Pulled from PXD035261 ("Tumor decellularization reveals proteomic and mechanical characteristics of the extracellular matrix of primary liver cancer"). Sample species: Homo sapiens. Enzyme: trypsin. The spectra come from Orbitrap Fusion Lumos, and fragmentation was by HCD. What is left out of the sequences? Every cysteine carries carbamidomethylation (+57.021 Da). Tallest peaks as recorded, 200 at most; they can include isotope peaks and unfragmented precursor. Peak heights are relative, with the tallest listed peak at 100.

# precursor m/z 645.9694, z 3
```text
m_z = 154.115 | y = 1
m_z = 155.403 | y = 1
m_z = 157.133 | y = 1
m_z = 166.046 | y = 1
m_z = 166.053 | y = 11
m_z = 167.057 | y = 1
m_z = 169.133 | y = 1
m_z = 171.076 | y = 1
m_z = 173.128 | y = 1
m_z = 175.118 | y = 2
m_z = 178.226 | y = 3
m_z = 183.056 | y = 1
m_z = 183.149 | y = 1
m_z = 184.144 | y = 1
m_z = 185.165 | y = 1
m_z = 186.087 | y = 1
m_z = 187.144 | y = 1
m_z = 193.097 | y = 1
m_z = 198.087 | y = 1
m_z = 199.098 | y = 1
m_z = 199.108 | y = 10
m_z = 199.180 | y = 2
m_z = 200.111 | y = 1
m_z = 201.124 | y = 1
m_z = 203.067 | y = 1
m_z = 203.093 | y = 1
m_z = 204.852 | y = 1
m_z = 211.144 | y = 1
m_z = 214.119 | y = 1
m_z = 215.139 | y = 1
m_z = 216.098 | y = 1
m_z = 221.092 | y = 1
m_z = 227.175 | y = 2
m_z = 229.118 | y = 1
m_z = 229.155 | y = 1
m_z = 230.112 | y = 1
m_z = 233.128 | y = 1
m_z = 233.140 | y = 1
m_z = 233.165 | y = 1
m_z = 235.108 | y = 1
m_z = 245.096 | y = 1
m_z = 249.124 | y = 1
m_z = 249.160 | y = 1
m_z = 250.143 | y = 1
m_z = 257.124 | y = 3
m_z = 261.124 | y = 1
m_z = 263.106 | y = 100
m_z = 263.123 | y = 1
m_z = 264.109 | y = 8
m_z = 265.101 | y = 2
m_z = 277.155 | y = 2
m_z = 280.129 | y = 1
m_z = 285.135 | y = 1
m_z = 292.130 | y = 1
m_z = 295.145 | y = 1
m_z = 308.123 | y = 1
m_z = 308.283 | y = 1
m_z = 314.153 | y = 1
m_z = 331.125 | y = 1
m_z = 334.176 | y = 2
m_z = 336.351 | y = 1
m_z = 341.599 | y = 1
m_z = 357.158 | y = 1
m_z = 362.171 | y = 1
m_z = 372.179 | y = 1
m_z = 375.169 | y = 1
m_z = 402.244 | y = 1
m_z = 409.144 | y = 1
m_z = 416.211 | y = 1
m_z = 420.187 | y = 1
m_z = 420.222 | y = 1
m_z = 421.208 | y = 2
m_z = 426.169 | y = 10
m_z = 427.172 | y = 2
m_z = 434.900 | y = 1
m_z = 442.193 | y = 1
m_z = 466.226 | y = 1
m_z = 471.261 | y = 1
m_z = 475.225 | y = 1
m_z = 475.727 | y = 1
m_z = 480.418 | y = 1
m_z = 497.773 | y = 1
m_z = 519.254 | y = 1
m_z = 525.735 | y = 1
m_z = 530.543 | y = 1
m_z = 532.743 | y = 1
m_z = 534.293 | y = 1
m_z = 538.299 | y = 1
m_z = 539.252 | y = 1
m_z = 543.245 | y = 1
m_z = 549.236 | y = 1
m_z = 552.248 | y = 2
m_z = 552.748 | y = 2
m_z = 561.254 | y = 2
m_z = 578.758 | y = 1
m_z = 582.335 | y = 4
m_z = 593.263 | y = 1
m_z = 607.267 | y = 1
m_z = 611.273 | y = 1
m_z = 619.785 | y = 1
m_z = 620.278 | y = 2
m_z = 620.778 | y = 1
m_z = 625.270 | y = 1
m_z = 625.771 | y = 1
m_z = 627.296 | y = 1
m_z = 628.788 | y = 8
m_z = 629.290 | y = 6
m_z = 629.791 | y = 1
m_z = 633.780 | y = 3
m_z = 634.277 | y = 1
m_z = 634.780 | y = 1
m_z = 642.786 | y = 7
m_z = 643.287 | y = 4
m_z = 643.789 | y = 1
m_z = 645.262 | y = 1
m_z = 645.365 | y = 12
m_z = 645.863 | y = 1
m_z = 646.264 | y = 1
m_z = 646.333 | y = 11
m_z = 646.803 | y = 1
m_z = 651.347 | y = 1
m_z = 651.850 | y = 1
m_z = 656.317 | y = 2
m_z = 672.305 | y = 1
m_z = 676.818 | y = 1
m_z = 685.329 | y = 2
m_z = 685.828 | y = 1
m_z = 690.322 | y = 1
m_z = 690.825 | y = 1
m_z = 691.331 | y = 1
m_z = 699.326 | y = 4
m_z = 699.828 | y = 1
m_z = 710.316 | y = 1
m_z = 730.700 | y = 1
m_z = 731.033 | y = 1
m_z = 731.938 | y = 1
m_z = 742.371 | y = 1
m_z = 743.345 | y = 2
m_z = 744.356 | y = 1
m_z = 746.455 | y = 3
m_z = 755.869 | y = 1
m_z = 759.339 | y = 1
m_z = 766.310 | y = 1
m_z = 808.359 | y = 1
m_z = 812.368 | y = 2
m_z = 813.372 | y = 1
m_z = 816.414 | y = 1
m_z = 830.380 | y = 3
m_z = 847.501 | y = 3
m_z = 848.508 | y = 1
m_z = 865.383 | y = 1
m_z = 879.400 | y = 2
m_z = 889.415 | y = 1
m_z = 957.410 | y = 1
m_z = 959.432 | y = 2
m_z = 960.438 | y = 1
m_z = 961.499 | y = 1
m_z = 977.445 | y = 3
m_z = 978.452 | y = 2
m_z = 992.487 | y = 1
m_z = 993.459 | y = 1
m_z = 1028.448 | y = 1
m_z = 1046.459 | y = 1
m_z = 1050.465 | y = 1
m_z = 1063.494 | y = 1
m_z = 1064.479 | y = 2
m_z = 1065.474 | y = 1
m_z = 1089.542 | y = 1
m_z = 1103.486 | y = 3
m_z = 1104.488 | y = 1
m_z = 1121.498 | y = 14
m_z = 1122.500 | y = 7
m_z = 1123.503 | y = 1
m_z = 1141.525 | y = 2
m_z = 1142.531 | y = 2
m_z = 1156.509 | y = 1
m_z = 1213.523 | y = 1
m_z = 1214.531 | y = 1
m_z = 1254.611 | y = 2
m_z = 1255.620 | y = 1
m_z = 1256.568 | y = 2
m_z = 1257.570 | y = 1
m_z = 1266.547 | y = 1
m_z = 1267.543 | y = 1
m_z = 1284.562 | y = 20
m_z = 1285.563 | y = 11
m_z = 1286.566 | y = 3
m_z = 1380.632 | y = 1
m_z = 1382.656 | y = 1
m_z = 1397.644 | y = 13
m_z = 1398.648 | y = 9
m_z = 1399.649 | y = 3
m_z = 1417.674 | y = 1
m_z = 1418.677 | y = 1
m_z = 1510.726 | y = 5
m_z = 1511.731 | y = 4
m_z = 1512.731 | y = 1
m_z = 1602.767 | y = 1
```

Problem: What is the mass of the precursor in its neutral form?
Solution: 1934.886 Da, where the mass equals 3 times (m/z − 1.00728).

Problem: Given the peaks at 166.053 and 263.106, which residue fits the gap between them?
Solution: The gap is 97.053, which matches proline (P), residue mass 97.053.

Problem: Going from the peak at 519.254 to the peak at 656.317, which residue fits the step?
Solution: Taking the difference yields 137.063, in agreement with histidine (H), residue mass 137.059.

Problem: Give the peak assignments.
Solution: y1 166.053; y2 263.106; y3 426.169; y4 539.252; b3 257.124; b4 420.187; b5 519.254; b6 656.317; b7 743.345; b7²⁺ 372.179; b8 830.380; b9 977.445; b10 1064.479; b10²⁺ 532.743; b11 1121.498; b11²⁺ 561.254; b12 1284.562; b12²⁺ 642.786; b13 1397.644; b13²⁺ 699.326; b14 1510.726; b14²⁺ 755.869; y2-CH4SO 199.108; y2-H2O 245.096; y3-CH4SO 362.171; b8-H2O 812.368; b9-H2O 959.432; b10-H2O 1046.459; b11-H2O 1103.486; b11-H2O²⁺ 552.248; b12-H2O 1266.547; b12-H2O²⁺ 633.780; b13-NH3 1380.632; b13-H2O²⁺ 690.322; a12 1256.568; int GQ 186.087; int GY-CO 193.097; int LL-CO 199.180; int GY 221.092; int LL 227.175; int YP-CO 233.128; int SF 235.108; int YL-CO 249.160; int YP 261.124; int YL 277.155; int QY 292.130; int SGY 308.123; int GYL 334.176; int SGYL 421.208; y1 M+1 167.057; y2-CH4SO M+1 200.111; y2 M+1 264.109; y3 M+1 427.172; b11-H2O²⁺ M+1 552.748; b12-H2O²⁺ M+1 634.277; b12-H2O²⁺ M+2 634.780; b12²⁺ M+1 643.287; b12²⁺ M+2 643.789; b13-H2O²⁺ M+1 690.825; b13-H2O²⁺ M+2 691.331; b13²⁺ M+1 699.828; b8-H2O M+1 813.372; b9-H2O M+1 960.438; b9 M+1 978.452; b10 M+1 1065.474; b11-H2O M+1 1104.488; b11 M+1 1122.500; b11 M+2 1123.503; a12 M+1 1257.570; b12-H2O M+1 1267.543; b12 M+1 1285.563; b12 M+2 1286.566; b13 M+1 1398.648; b13 M+2 1399.649; b14 M+1 1511.731; b14 M+2 1512.731

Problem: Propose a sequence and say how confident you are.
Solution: AGQYVHSSFSGYLLYPM(ox)
Estimated confidence: 98%
Lower-ranked matches: -